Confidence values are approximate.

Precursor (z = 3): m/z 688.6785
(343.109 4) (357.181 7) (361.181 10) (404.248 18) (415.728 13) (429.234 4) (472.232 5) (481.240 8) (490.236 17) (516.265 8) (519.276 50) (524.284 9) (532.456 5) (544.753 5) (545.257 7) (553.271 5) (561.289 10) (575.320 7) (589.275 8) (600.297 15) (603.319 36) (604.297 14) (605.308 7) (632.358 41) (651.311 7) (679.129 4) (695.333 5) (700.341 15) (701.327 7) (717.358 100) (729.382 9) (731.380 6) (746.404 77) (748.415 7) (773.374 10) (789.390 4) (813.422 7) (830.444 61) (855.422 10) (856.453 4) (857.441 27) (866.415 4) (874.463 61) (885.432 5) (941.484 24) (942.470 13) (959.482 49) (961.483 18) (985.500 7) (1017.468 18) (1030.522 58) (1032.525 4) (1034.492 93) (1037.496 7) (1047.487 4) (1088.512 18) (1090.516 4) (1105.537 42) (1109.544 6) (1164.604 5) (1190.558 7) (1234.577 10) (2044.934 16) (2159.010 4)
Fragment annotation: 404.248 (y4) | 519.276 (y5) | 632.358 (y6) | 746.404 (y7) | 874.463 (y8) | 1034.492 (y9) | 1105.537 (y10) | 553.271 (y10++) | 1234.577 (y11) | 490.236 (b4) | 603.319 (b5) | 717.358 (b6) | 830.444 (b7) | 415.728 (b7++) | 959.482 (b8) | 1030.522 (b9) | 1190.558 (b10) | 773.374 (b13++) | 729.382 (y7-NH3) | 856.453 (y8-H2O) | 857.441 (y8-NH3) | 1017.468 (y9-NH3) | 1088.512 (y10-NH3) | 544.753 (y10-NH3++) | 700.341 (b6-NH3) | 813.422 (b7-NH3) | 941.484 (b8-H2O) | 942.470 (b8-NH3) | 575.320 (a5)
Top hit: KMTEINLEAC(cam)QNIDSAVK
Chance of being right: 0.99
Modifications: carbamidomethylation on C10
Molecular formula: C85H146N24O31S2
Error: +5.3 ppm
Share of listed intensity explained: 78%
Cleavages seen: 11 of 17
Residues the ladder does not order: K1-E4, S15-K18

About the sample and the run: Species sampled: Flavobacterium johnsoniae. Digestion: trypsin. Spectrometer: timsTOF Pro.